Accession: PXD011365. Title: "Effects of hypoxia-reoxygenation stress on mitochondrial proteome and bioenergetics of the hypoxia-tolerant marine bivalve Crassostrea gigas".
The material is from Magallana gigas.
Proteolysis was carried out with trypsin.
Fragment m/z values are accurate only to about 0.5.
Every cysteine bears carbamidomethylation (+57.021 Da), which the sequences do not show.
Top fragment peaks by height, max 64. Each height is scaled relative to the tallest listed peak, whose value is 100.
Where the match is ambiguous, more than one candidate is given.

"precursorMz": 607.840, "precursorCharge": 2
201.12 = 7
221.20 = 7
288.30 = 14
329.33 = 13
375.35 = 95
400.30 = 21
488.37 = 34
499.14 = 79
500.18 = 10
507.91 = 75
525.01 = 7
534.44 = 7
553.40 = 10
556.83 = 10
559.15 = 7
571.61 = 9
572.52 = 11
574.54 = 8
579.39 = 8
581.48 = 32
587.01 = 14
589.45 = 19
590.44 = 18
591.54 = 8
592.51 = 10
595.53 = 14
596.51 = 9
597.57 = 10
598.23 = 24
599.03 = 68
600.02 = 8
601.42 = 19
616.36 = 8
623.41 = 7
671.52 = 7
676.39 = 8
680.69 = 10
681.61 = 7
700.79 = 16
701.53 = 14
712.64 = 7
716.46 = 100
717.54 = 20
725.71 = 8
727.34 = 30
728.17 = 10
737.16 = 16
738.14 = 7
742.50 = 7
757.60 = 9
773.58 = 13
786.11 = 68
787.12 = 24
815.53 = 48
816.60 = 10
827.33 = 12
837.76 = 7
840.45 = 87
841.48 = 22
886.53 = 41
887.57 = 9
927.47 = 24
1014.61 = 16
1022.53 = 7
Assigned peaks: 288.30 y2, 375.35 y3, 488.37 y4, 601.42 y5, 716.46 y6, 815.53 y7, 886.53 y8, 1014.61 y9, 507.91 y9++, 572.52 y10++, 201.12 b2, 400.30 b4, 499.14 b5, 727.34 b7, 840.45 b8, 927.47 b9, 1022.53 b10-H2O, 599.03 p-H2O++, 500.18 b5 isotope, 717.54 y6 isotope, 728.17 b7 isotope, 816.60 y7 isotope, 841.48 b8 isotope, 887.57 y8 isotope
Plausible peptides: {"AEQAVDLLSLR": "99%"}
PTMs: none | Molecular formula: C52H91N15O18 | Explained intensity: 63% | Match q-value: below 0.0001 | Measured neutral mass: 1213.665 Da | Order taken from the database: L10-R11